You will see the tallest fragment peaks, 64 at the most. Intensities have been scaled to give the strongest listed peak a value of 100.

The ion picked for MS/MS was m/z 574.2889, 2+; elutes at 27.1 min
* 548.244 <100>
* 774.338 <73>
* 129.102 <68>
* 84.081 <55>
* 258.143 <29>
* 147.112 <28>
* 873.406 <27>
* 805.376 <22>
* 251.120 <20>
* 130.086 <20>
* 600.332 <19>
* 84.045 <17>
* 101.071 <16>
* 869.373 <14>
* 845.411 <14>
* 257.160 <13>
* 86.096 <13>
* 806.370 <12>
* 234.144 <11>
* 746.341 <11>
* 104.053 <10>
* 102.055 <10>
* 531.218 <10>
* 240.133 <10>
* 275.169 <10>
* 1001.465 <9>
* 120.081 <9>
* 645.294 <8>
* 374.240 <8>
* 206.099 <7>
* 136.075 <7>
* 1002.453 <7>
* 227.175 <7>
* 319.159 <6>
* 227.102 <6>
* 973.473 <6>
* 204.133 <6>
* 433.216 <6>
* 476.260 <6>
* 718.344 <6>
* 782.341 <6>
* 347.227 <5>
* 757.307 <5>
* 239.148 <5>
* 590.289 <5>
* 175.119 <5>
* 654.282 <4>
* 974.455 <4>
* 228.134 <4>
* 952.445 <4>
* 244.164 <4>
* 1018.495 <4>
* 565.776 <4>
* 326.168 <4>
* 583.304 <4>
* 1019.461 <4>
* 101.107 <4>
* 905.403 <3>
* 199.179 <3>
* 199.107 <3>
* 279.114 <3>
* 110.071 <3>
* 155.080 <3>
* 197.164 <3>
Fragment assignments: 147.112 is y1, 275.169 is y2, 374.240 is y3, 600.332 is y5, 433.216 is b3, 548.244 is b4, 645.294 is b5, 774.338 is b6, 873.406 is b7, 1001.465 is b8, 129.102 is y1-H2O, 130.086 is y1-NH3, 257.160 is y2-H2O, 258.143 is y2-NH3, 583.304 is y5-NH3, 531.218 is b4-NH3, 757.307 is b6-NH3, 746.341 is a6, 845.411 is a7, 973.473 is a8, 565.776 is precursor-NH3++, 199.107 is int(PE-CO), 227.102 is int(PE), 228.134 is int(VQ), 326.168 is int(PEV), 84.045 is E-H2O immonium, 84.081 is K-NH3 immonium, 101.071 is Q immonium, 101.107 is K immonium, 102.055 is E immonium, 120.081 is F immonium
Ranked matches: {"RFEDPEVQK": "99%"}
PTMs: none | Formula: C50H78N14O17 | Mass error: -3.2 ppm | Source protein: DnaK (MEDL_37204, A0A8S3T4L3) | Residues: 125-133 | Taxon: Mytilus edulis | Measured neutral mass: 1146.563 Da | Residues whose order the peaks leave open: R1-E3

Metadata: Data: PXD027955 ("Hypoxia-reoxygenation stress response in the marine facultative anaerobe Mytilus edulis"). Sample organism: Mytilus edulis. The sample: material: digestive gland mitochondria; extract: phosphoprotein enrichment; treatment: hypoxia-reoxygenation (10 min anoxia, 15 min reoxygenation). enzyme=trypsin. The instrument used was Q Exactive.